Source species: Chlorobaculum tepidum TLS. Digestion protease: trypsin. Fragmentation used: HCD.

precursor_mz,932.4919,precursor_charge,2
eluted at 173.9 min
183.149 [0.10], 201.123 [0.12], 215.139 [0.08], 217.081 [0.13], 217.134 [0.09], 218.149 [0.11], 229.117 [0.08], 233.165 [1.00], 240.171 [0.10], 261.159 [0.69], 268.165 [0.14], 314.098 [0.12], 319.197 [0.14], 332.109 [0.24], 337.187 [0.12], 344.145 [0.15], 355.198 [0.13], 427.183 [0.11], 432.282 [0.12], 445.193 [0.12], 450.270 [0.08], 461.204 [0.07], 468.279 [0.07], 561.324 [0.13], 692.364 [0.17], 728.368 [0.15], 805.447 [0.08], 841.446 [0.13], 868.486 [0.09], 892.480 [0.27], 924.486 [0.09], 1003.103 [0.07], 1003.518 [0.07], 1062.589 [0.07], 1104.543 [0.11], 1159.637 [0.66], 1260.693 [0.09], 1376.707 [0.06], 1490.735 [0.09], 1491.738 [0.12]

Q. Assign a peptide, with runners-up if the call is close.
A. LFIDDTPGISIMELTAK (prob. 0.99)

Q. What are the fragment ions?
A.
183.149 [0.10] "n/a", 201.123 [0.12] "y2-NH3", 215.139 [0.08] "int. LT", 217.081 [0.13] "int. DT", 217.134 [0.09] "n/a", 218.149 [0.11] "y2", 229.117 [0.08] "int. ID", 233.165 [1.00] "a2", 240.171 [0.10] "n/a", 261.159 [0.69] "b2", 268.165 [0.14] "int. PGI", 314.098 [0.12] "int. DDT-H2O", 319.197 [0.14] "y3", 332.109 [0.24] "int. DDT", 337.187 [0.12] "n/a", 344.145 [0.15] "int. IDD", 355.198 [0.13] "int. PGIS", 427.183 [0.11] "n/a", 432.282 [0.12] "y4", 445.193 [0.12] "int. IDDT", 450.270 [0.08] "n/a", 461.204 [0.07] "int. SIME", 468.279 [0.07] "int. PGISI", 561.324 [0.13] "y5", 692.364 [0.17] "y6", 728.368 [0.15] "n/a", 805.447 [0.08] "y7", 841.446 [0.13] "n/a", 868.486 [0.09] "n/a", 892.480 [0.27] "y8", 924.486 [0.09] "n/a", 1003.103 [0.07] "n/a", 1003.518 [0.07] "n/a", 1062.589 [0.07] "y10", 1104.543 [0.11] "n/a", 1159.637 [0.66] "y11", 1260.693 [0.09] "y12", 1376.707 [0.06] "n/a", 1490.735 [0.09] "y14", 1491.738 [0.12] "y14 13C"

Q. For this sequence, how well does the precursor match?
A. Calculated m/z 932.4923 implies an error of -0.4 ppm.